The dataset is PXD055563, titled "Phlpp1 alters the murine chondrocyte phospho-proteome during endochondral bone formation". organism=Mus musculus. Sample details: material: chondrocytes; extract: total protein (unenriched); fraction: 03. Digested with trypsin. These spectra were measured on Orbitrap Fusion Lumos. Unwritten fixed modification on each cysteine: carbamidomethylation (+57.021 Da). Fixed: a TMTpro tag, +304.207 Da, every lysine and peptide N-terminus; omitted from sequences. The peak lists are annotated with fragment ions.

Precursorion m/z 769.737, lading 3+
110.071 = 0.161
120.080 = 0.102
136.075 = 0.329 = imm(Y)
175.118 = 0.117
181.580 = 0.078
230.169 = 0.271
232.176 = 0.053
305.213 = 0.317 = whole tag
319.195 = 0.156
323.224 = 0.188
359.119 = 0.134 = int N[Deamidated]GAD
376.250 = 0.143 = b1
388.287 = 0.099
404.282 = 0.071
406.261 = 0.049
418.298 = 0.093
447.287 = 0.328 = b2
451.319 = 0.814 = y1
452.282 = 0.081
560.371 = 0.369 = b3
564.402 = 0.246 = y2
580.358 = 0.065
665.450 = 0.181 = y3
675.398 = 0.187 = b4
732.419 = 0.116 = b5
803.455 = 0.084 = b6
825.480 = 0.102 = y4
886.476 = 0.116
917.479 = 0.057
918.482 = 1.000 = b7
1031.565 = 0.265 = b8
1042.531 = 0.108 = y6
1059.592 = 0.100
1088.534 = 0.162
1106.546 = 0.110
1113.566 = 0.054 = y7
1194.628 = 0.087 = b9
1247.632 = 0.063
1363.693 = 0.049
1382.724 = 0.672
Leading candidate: AALN[Deamidated]GADIYAGCCTLK (prob. 99%)
Mods: deamidation on N4
Calculated mass: 2306.1896 Da
Intensity explained: 63%
Bonds covered: 14 of 15
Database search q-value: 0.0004
Source protein: Heterogeneous nuclear ribonucleoprotein L-like (Hnrnpll, Q921F4)
Organism: Mus musculus